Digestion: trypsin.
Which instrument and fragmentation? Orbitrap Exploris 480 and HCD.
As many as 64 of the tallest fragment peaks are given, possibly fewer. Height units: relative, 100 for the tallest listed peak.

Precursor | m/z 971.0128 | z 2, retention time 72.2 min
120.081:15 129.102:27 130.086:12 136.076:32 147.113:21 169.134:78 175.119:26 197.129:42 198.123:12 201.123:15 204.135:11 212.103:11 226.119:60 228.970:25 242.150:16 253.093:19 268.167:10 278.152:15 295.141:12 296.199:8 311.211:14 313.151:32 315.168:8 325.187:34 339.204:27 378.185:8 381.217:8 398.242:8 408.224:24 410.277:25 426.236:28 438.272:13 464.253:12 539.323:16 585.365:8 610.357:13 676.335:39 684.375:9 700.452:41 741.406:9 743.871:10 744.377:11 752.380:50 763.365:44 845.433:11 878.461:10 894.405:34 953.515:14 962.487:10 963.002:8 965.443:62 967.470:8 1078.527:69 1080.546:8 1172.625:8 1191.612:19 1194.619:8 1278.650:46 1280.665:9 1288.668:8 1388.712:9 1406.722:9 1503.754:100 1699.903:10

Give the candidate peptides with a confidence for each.
AGIPVPQSIIAMSPDSVMK (99%)

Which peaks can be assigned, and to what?
ion	m/z
y1-H2O+	129.10
y1-NH3+	130.09
y1+	147.11
internal-PV-CO	169.13
internal-PV	197.13
internal-PQ-CO	198.12
internal-SI	201.12
internal-PQ	226.12
b3+	242.15
internal-GIP	268.17
y2+	278.15
internal-PQS-H2O	295.14
internal-PQS	313.15
internal-VPQ	325.19
b4+	339.20
a5+	410.28
internal-PQSI	426.24
b5+	438.27
y4+	464.25
internal-PQSIIA	610.36
y6+	676.34
y14-NH3++	743.87
y14-NH3++ iso1	744.38
y14++	752.38
y7+	763.37
y8+	894.41
y9+	965.44
y10+	1078.53
y11+	1191.61
y12+	1278.65
y14+	1503.75

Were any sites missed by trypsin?
No.